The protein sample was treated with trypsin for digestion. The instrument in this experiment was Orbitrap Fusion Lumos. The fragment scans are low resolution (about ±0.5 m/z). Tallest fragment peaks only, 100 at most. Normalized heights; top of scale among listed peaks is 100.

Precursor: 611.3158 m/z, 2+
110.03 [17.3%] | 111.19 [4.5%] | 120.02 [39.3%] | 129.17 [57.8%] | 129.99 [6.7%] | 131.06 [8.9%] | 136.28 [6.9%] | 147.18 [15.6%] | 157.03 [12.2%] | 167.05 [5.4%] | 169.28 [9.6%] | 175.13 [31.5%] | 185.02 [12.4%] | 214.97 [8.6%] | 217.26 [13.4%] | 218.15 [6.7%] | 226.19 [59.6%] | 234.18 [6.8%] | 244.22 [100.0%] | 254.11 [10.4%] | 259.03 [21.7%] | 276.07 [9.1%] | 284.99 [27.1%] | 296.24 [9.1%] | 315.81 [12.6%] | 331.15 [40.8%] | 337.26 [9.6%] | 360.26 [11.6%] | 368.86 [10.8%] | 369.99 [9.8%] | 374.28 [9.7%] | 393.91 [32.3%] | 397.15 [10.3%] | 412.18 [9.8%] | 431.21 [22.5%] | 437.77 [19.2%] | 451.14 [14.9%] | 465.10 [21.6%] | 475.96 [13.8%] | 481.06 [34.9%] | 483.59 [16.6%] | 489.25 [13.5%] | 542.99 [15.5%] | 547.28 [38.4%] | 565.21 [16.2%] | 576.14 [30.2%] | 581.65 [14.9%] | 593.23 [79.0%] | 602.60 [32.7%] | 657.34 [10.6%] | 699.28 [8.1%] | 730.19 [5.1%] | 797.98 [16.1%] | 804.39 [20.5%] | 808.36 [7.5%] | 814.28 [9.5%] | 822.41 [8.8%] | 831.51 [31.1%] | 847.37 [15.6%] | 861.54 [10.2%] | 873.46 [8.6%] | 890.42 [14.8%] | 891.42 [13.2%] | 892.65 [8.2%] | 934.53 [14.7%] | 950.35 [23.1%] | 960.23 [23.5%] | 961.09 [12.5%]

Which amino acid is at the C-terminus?
Lysine, symbol K.

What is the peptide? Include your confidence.
RKEENFSSPK (prob. 99%)

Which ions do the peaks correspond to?
120.02	Imm-F
129.17	a1
147.18	y1
226.19	y2-H2O
244.22	y2
284.99	b2
331.15	y3
397.15	b3-NH3
565.21	y5
602.60	precursor-H2O++
657.34	b5
804.39	b6
808.36	y7
873.46	b7-H2O

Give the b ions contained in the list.
b2, b5 and b6.

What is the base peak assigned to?
At m/z 244.22 the ion is y2, which denotes the last 2 residues (PK), charge 1+.

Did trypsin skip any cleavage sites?
It contains 2, located after R1 and K2.

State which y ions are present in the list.
y1, y2, y3, y5 and y7.